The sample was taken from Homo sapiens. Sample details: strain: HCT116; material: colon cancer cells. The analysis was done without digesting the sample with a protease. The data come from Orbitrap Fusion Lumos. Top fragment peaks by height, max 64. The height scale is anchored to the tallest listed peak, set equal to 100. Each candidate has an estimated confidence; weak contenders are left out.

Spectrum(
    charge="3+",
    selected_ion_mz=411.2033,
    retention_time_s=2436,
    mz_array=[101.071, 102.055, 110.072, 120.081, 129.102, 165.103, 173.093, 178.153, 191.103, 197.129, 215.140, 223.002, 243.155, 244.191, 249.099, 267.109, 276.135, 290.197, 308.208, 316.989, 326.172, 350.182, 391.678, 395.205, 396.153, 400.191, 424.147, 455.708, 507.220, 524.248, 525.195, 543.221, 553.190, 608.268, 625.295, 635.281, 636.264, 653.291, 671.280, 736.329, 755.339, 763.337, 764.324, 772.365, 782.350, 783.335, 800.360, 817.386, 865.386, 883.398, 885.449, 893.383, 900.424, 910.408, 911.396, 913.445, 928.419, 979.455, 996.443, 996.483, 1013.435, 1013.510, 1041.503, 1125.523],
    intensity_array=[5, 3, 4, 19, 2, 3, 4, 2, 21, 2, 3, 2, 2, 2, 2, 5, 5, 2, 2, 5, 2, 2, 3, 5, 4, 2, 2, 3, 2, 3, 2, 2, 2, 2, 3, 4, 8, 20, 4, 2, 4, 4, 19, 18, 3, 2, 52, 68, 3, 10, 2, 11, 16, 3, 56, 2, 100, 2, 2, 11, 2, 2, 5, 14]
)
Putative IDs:
* KEHEEFQITA [very high]
Chemical formula: C54H82N14O19
Theoretical neutral mass: 1230.5881 Da
Mass error: +0.0 ppm
Bond coverage: 6 of 9
Protein's organism: Homo sapiens
Neutral mass: 1230.588 Da
Stretches of unproven order: K1-H3, T9-A10
Peak identities: b7 928.419, b7-NH3 911.396, b6 800.360, y2 191.103, b5 653.291, immonium F 120.081, a6 772.365, a7 900.424, b9-NH3 1125.523, b5-NH3 636.264, b8 1041.503, immonium Q 101.071, internal EH 267.109, internal FQ 276.135, b3 395.205, y2-H2O 173.093, b5-H2O 635.281, immonium H 110.072, internal EHE 396.153, b4 524.248, b6-H2O 782.350, b7-H2O++ 455.708, internal IT 215.140, b7-H2O 910.408, a5 625.295, immonium E 102.055, b6-H2O++ 391.678, a8 1013.510, internal IT-H2O 197.129, internal HEEF 543.221, internal EHEE 525.195, b4-NH3 507.220, b6-NH3 783.335, internal EH-H2O 249.099